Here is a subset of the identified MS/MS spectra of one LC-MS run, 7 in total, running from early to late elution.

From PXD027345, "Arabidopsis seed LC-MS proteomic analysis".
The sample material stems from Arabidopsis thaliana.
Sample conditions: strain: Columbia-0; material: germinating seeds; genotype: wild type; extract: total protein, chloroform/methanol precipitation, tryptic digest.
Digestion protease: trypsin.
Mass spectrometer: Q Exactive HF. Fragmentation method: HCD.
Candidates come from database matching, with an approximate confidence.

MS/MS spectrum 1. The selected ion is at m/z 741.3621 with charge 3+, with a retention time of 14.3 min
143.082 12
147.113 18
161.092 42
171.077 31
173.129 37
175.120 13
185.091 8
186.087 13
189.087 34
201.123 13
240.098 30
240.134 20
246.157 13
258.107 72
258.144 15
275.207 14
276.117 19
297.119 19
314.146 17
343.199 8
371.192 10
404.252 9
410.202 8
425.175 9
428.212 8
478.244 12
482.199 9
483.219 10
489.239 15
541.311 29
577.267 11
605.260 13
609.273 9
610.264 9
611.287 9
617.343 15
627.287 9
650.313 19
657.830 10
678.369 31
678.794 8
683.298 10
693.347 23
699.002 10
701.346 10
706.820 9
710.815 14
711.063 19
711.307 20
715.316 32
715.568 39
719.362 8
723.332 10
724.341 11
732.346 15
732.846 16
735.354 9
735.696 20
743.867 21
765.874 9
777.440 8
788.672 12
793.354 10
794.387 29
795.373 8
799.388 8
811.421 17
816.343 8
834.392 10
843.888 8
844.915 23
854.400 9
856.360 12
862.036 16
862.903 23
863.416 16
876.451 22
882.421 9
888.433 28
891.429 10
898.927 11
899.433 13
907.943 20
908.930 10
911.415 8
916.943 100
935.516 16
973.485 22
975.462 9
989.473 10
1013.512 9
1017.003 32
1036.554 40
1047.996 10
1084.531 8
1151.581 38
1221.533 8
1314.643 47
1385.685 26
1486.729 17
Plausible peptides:
1. TSSLGSTTTAYDTGTVHHEKK picked at isotope +1 (prob. 99%)
Peak annotations: 916.943: y17++, 258.107: b3-H2O+, 1314.643: y11+, 161.092: a2+, 1036.554: y9+, 1151.581: y10+, 173.129: int(SL-CO), 189.087: b2+, 1017.003: y19++, 678.369: y5+, 171.077: b2-H2O+, 794.387: y14++, 541.311: y4+, 888.433: y16++, 1385.685: y12+, 693.347: y12++, 844.915: y15++, 973.485: y18++, 743.867: y13++, 907.943: y17-H2O++, 240.134: int(EK-H2O), 276.117: b3+, 147.113: y1+, 1486.729: y13+, 935.516: y8+, 258.144: int(EK), 275.207: y2+, 201.123: int(SL), 657.830: y11++, 371.192: b4-H2O+, 735.354: b8+, 404.252: y3+, 428.212: b5-H2O+, 777.440: y6+

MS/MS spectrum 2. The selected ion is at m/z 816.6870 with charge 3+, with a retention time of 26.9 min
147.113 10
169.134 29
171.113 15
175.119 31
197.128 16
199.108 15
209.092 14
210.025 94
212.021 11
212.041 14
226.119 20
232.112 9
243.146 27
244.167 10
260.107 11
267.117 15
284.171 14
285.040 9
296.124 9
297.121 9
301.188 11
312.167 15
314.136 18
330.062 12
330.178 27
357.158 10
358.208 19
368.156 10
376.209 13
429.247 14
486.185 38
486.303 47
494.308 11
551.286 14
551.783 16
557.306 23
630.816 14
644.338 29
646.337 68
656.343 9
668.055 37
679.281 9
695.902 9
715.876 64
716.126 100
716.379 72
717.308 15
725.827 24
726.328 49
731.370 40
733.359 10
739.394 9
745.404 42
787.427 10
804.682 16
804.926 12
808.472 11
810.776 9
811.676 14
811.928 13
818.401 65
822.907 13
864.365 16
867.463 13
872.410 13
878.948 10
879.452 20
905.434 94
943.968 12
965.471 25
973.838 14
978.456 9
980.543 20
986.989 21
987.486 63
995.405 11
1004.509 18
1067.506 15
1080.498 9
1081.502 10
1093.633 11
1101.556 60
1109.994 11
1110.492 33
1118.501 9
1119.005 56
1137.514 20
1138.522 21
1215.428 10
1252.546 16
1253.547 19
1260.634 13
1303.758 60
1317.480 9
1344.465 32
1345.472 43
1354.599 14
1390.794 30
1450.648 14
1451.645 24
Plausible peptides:
1. MYQGGAAAGGMPTDGDFSSSGAAGGPK picked at isotope +3 (prob. 99%)
Peak annotations: 818.401: y10+, 726.328: y16++ isotope, 731.370: y9+, 644.338: y8+, 965.471: y11+, 1451.645: y16+ isotope, 725.827: y16++, 557.306: y7+, 1138.522: y13+ isotope, 1137.514: y13+, 358.208: y4+, 1253.547: y14+ isotope, 1252.546: y14+, 864.365: b10+, 717.308: y16-NH3++, 267.117: a2+, 1450.648: y16+, 429.247: y5+, 301.188: y3+, 995.405: b11+, 147.113: y1+, 244.167: y2+, 1081.502: y12+ isotope, 679.281: b7+, 1080.498: y12+

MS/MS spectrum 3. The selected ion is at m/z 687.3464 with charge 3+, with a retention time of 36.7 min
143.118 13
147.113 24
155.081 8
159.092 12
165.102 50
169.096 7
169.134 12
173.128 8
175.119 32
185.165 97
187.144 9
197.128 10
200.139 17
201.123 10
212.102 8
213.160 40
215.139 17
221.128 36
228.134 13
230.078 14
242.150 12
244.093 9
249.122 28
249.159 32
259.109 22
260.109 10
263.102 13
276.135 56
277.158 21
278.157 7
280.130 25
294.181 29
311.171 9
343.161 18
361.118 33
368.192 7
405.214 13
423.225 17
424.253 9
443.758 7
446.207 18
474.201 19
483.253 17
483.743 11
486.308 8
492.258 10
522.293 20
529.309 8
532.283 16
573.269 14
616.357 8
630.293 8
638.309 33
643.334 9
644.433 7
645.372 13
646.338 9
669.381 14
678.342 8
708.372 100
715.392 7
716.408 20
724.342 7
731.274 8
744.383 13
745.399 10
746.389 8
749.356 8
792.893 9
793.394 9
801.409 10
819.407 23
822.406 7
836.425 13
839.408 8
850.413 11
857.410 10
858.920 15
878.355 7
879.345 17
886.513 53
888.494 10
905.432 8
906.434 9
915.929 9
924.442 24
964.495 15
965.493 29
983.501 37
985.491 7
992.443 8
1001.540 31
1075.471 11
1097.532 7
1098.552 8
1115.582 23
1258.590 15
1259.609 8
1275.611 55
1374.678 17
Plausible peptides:
1. VIMDNLVC(cam)NN(deam)GLALNKDR (prob. 99%)
Peak annotations: 185.165: a2+, 1275.611: y11+, 886.513: y8+, 213.160: b2+, 638.309: y11++, 361.118: int(MDN), 175.119: y1+, 1001.540: y9+, 924.442: y16++, 1115.582: y10+, 716.408: y6+, 474.201: int(IMDN), 343.161: int(DNL), 1374.678: y12+, 532.283: y4+, 1258.590: y11-NH3+, 858.920: y15++, 573.269: b5+, 645.372: y5+, 744.383: y13++, 242.150: int(GLA), 850.413: y15-NH3++, 801.409: y14++, 793.394: y14-NH3++ isotope, 792.893: y14-NH3++, 915.929: y16-NH3++, 1098.552: y10-NH3+, 443.758: y8++

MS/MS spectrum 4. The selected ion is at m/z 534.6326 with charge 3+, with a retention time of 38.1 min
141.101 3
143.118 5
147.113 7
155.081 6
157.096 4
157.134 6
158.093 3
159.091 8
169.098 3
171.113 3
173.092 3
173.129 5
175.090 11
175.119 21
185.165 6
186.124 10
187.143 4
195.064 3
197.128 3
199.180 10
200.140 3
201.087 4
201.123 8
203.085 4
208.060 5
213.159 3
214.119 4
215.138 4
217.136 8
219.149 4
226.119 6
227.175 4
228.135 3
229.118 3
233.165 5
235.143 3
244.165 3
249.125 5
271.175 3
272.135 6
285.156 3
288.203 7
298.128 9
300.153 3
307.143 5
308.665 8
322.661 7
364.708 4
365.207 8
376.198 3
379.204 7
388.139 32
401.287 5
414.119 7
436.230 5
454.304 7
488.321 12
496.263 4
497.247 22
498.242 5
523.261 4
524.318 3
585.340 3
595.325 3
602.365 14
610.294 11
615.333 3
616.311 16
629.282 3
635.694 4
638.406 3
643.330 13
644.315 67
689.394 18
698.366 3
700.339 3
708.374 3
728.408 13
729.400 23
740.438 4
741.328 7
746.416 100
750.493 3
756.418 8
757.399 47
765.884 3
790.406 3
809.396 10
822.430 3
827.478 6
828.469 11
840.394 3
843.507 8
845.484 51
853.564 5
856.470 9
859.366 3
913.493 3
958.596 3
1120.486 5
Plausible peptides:
1. N(deam)RPQFLVGSNSLLR (prob. 98%)
Peak annotations: 746.416: y7+, 644.315: b5+, 845.484: y8+, 757.399: b6+, 729.400: a6+, 497.247: b4+, 175.119: y1+, 689.394: y6+, 602.365: y5+, 728.408: y7-H2O+, 488.321: y4+, 828.469: a7+, 199.180: int(LL-CO), 856.470: b7+, 201.123: int(SL), 379.204: b6++, 322.661: b5++, 288.203: y2+, 827.478: y8-H2O+, 226.119: int(PQ), 272.135: b2+, 185.165: int(LV-CO), 401.287: y3+, 173.129: int(SL-CO), 249.125: b4++, 157.096: int(VG), 364.708: y7-H2O++, 227.175: int(LL), 913.493: b8+, 585.340: y5-NH3+, 158.093: y1-NH3+, 271.175: y2-NH3+, 213.159: int(LV)

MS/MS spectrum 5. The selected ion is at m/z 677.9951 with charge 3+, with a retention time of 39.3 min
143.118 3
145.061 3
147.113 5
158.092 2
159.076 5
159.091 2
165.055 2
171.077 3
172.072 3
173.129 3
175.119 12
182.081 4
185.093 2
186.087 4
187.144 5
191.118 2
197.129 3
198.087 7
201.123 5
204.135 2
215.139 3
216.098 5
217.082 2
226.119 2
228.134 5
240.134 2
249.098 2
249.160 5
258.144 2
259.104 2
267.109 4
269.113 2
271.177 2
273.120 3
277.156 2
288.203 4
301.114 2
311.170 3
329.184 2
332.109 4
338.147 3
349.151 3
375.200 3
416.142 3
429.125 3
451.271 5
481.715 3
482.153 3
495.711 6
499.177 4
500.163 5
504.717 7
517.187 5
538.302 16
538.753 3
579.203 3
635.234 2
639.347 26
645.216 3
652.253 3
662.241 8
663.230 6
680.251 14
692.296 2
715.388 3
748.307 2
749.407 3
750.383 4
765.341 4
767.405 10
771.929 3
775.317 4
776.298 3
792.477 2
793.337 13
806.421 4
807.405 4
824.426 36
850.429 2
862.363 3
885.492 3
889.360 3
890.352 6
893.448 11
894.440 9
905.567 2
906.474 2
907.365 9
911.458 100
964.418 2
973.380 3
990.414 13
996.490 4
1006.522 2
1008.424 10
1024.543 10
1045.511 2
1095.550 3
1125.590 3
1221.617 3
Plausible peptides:
1. TN(deam)DNAYINTLSGQTSYLR (prob. 85%)
2. TNDN(deam)AYINTLSGQTSYLR (prob. 5%)
The fragments leave the site open.
Peak annotations (top candidate): 911.458: y8+, 824.426: y7+, 639.347: y5+, 538.302: y4+, 680.251: b6+, 990.414: b9-H2O+, 793.337: b7+, 175.119: y1+, 893.448: y8-H2O+, 767.405: y6+, 1024.543: y9+, 1008.424: b9+, 894.440: y8-NH3+, 662.241: b6-H2O+, 198.087: int(NT-H2O), 663.230: b6-NH3+, 890.352: b8-NH3+, 451.271: y3+, 517.187: b5+, 228.134: int(IN), 216.098: int(NT), 187.144: int(TL-CO), 249.160: int(YI-CO), 201.123: int(LS), 500.163: b5-NH3+, 499.177: b5-H2O+, 807.405: y7-NH3+, 288.203: y2+, 332.109: b3+, 186.087: int(NA), 750.383: y6-NH3+, 765.341: a7+, 806.421: y7-H2O+, 145.061: int(SG), 1125.590: y10+, 311.170: y5-H2O++, 429.125: b4-NH3+, 273.120: int(SGQ), 349.151: int(NAY), 416.142: int(N(deam)DNA), 215.139: int(TL), 197.129: int(TL-H2O), 375.200: y6-H2O++, 1221.617: y11-H2O+, 173.129: int(LS-CO), 217.082: b2+, 271.177: y2-NH3+, 240.134: int(LSG-H2O), 277.156: int(YI), 301.114: int(DNA), 258.144: int(LSG), 329.184: int(INT), 158.092: y1-NH3+

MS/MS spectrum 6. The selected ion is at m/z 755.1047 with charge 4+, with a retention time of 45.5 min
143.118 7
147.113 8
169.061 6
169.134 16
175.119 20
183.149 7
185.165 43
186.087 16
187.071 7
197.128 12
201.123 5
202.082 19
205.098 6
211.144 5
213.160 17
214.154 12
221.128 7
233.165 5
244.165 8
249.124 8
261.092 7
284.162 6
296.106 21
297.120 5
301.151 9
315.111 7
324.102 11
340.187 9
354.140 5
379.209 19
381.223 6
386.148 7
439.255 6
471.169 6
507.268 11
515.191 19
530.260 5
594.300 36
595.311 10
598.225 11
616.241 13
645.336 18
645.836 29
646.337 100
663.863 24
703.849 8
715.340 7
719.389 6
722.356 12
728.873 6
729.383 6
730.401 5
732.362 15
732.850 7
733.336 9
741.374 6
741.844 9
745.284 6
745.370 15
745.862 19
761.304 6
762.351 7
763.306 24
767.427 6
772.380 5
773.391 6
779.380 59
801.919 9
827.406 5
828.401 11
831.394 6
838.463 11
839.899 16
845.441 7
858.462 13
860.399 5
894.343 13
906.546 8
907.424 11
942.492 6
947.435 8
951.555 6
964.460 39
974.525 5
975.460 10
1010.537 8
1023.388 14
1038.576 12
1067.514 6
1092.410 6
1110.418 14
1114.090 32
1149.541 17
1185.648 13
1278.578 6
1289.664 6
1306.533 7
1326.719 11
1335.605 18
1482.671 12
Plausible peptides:
1. VIPGC(cam)AETFM(ox)ESPVFGEGQGQGQSQGFR picked at isotope +1 (prob. 90%)
Peak annotations: 779.380: y7+, 185.165: a2+, 964.460: y9+, 594.300: y5+, 175.119: y1+, 515.191: int(PGC(cam)AE), 379.209: y3+, 1335.605: y13+, 1149.541: y11+, 213.160: b2+, 839.899: y16++, 616.241: int(PGC(cam)AET), 1482.671: y14+, 722.356: y6+, 507.268: y4+, 975.460: b9+, 741.844: y14++, 947.435: y9-NH3+, 315.111: int(PGC(cam)), 386.148: int(PGC(cam)A), 762.351: y7-NH3+, 831.394: y16-NH3++, 1278.578: y12+, 284.162: int(SPV), 530.260: int(PVFGE)

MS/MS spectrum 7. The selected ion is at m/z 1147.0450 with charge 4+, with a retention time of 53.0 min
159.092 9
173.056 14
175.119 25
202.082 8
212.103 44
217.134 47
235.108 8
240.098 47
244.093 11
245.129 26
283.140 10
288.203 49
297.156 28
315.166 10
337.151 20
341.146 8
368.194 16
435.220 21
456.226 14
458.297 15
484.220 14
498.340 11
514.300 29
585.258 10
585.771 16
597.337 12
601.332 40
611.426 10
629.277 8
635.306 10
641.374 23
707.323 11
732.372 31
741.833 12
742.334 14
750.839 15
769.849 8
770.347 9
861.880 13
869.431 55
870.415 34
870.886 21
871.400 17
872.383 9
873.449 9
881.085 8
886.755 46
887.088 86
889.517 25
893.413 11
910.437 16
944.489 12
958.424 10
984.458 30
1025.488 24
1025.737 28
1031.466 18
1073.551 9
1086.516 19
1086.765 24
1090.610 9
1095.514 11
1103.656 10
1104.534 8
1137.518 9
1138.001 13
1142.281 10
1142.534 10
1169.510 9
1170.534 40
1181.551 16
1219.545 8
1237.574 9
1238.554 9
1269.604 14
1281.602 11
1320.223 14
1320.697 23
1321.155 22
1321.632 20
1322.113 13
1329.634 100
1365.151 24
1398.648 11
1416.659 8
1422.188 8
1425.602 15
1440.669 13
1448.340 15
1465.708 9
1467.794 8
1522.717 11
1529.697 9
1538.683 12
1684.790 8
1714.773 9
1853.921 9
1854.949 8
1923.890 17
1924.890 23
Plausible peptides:
1. (carb)-EAPFPNAC(cam)HFSQINSLAPAQATKFEAGQMEVWDHMSPELR (prob. 90%)
Peak annotations: 1329.634: y23++, 887.088: y23+++ isotope, 869.431: y7+, 288.203: y2+, 217.134: int(PF-CO), 886.755: y23+++, 212.103: int(PN), 601.332: y5+, 1170.534: y9+, 732.372: y6+, 984.458: y8+, 514.300: y4+, 297.156: int(PAQ), 245.129: int(PF), 175.119: y1+, 1365.151: y24++, 435.220: y7++, 1031.466: y17++, 585.771: y9++, 368.194: int(APAQ), 910.437: y24+++, 1181.551: y20++, 484.220: y8-NH3++, 1269.604: y10+, 173.056: b1+, 456.226: int(PFPN), 597.337: int(PAQATK), 1398.648: y11+, 893.413: y15++, 1095.514: y18++, 244.093: b2+, 283.140: int(PNA), 1142.534: precursor-H2O++++, 635.306: y10++, 315.166: int(INS), 159.092: W immonium, 872.383: b15++, 770.347: b7+, 1714.773: y14+, 1137.518: y19-NH3++, 1529.697: y12+, 202.082: int(NS), 235.108: int(FS), 341.146: b3+